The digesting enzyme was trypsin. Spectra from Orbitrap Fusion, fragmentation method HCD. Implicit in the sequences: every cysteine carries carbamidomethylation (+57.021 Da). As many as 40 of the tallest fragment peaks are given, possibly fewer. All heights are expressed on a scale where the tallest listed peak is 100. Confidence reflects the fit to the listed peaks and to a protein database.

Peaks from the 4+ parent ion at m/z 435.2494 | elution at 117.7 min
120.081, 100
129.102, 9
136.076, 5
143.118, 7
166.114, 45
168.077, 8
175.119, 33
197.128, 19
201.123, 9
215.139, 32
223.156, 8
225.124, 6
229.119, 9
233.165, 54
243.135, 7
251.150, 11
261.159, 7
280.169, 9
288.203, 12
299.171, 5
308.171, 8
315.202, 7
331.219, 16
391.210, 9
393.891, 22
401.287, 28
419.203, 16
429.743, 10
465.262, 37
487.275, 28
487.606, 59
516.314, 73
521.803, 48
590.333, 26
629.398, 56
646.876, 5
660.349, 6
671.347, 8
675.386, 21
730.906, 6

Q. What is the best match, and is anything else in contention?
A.
  FIQGLHLAGIELDRR 99%

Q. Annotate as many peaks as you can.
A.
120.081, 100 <imm F>
129.102, 9 <n/a>
136.076, 5 <n/a>
143.118, 7 <n/a>
166.114, 45 <y(2)^2>
168.077, 8 <n/a>
175.119, 33 <y(1)>
197.128, 19 <n/a>
201.123, 9 <int LD-CO>
215.139, 32 <int IE-CO>
223.156, 8 <int LH-CO>
225.124, 6 <int IE-H2O>
229.119, 9 <int LD>
233.165, 54 <a(2)>
243.135, 7 <int IE>
251.150, 11 <int LH>
261.159, 7 <b(2)>
280.169, 9 <y(4)^2>
288.203, 12 <n/a>
299.171, 5 <int IQG>
308.171, 8 <int GLH>
315.202, 7 <n/a>
331.219, 16 <y(2)>
391.210, 9 <n/a>
393.891, 22 <y(10)^3>
401.287, 28 <n/a>
419.203, 16 <n/a>
429.743, 10 <y(7)^2>
465.262, 37 <y(8)^2>
487.275, 28 <n/a>
487.606, 59 <n/a>
516.314, 73 <n/a>
521.803, 48 <y(9)^2>
590.333, 26 <b(11)^2>
629.398, 56 <n/a>
646.876, 5 <b(12)^2>
660.349, 6 <n/a>
671.347, 8 <y(5)-NH3>
675.386, 21 <y(12)^2>
730.906, 6 <y(13)-NH3^2>

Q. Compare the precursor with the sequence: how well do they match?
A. Calculation gives m/z 435.2494, hence an error of -0.1 ppm.

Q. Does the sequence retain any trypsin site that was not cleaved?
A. 1 in total, after R14.

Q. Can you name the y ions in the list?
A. y1, y2, y4, y7, y8, y9, y10 and y12.